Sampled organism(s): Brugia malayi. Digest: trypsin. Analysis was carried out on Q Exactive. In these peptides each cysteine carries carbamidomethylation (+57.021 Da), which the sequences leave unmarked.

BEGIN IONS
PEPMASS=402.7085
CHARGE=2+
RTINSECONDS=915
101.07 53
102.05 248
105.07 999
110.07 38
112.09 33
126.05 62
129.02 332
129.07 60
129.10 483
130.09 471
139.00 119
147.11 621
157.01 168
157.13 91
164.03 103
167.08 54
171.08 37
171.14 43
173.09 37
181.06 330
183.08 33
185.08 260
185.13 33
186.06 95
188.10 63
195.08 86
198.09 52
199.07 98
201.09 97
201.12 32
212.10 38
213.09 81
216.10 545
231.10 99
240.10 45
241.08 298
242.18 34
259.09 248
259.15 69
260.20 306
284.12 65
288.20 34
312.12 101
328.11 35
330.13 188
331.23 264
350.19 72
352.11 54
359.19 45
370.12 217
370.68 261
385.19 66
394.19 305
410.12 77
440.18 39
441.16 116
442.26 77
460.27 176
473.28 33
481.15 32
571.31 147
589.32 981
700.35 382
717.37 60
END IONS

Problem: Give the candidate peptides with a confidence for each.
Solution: SQEEALK, very strong

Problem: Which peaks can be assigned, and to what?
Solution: 101.07 Q immonium, 102.05 E immonium, 129.10 y1-18, 130.09 y1-17, 147.11 y1, 157.13 int(AL-28), 173.09 int(EA-28), 183.08 int(EA-18), 185.13 int(AL), 188.10 a2, 198.09 b2-18, 199.07 b2-17, 201.09 int(EA), 216.10 b2, 231.10 int(EE-28), 241.08 int(EE-18), 242.18 y2-18, 259.09 int(EE), 260.20 y2, 312.12 int(EEA-18), 328.11 b3-17, 330.13 int(EEA), 331.23 y3, 350.19 y6-18(2+), 359.19 y6(2+), 394.19 parent-17(2+), 442.26 y4-18, 460.27 y4, 571.31 y5-18, 589.32 y5, 700.35 y6-17, 717.37 y6

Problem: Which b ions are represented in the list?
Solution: b2.

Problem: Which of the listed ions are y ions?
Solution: y1, y2, y3, y4, y5 and y6.

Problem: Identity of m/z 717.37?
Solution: The ion y6 accounts for m/z 717.37: the last 6 residues (QEEALK), charge 1+.

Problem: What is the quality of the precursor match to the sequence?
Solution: That is an error of -0.1 ppm, since the calculated m/z is 402.7085.